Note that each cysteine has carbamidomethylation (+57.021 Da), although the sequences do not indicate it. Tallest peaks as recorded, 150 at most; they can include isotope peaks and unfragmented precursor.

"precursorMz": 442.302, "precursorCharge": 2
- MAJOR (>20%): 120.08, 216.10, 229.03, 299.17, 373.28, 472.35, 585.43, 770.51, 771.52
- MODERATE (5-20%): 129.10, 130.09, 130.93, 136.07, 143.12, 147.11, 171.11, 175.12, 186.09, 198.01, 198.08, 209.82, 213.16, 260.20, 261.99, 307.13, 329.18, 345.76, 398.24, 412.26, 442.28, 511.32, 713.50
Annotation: 147.11 = y1, 260.20 = y2, 373.28 = y3, 472.35 = y4, 585.43 = y5, 713.50 = y6, 770.51 = y7, 171.11 = b2, 299.17 = b3, 412.26 = b4, 511.32 = b5, 129.10 = y1-H2O, 130.09 = y1-NH3, 143.12 = a2, 186.09 = GQ internal, 213.16 = IV internal, 398.24 = GQIV internal, 771.52 = y7 isotope
Putative IDs: {"IGQIVLLK": "secure"}
Molecular formula: C42H78N10O10; Monoisotopic mass: 882.5902 Da; Backbone bonds with an ion: 7 of 7; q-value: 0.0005; Source protein: WD repeat-containing protein 1 (WDR1, O75083); Residues the ladder does not order: none

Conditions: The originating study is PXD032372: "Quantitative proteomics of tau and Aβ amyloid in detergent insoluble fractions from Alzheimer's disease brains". The material is from Homo sapiens. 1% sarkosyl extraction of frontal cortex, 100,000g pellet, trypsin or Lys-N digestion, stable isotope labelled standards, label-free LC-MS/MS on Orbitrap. Sample details: material: frontal cortex; clinical group: Alzheimer's disease. Protease used: trypsin. Note that the data were acquired on Orbitrap Eclipse with HCD fragmentation.